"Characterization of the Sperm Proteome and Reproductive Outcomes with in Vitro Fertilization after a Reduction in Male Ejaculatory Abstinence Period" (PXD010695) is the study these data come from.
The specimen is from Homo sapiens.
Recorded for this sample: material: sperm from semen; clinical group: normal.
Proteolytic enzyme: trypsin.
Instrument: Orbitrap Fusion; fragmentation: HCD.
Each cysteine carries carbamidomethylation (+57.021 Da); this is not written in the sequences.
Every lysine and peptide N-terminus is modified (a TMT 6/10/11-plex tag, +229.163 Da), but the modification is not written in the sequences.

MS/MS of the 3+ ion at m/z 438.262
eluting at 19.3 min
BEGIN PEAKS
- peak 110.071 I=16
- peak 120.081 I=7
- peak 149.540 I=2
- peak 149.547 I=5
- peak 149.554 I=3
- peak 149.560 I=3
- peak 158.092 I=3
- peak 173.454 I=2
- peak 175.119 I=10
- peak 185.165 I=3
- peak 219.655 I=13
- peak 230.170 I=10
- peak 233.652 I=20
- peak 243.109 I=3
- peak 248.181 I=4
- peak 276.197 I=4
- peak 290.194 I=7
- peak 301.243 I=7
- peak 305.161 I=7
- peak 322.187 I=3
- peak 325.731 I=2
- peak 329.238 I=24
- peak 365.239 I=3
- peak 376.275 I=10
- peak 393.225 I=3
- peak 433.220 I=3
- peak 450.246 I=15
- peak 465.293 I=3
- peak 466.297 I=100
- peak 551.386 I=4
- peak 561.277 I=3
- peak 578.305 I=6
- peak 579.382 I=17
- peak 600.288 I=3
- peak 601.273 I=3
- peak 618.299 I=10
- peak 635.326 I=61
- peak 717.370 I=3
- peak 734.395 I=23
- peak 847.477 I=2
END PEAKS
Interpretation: VHLVGQGAFR
Assignment confidence: very high
Lower-ranked matches: none found
Matched intensity: 85%
Protein's organism: Homo sapiens
Observed mass: 1311.764 Da
Residues whose order the peaks leave open: none
What each peak is: 175.12 y1+, 322.19 y2+, 393.23 y3+, 450.25 y4+, 578.31 y5+, 635.33 y6+, 734.40 y7+, 847.48 y8+, 329.24 b1+, 466.30 b2+, 233.65 b2++, 579.38 b3+, 290.19 b3++, 158.09 y1-NH3+, 305.16 y2-NH3+, 433.22 y4-NH3+, 561.28 y5-NH3+, 618.30 y6-NH3+, 717.37 y7-NH3+, 301.24 a1+, 551.39 a3+, 243.11 int(GQG), 110.07 imm H, 120.08 imm F, 230.17 intact tag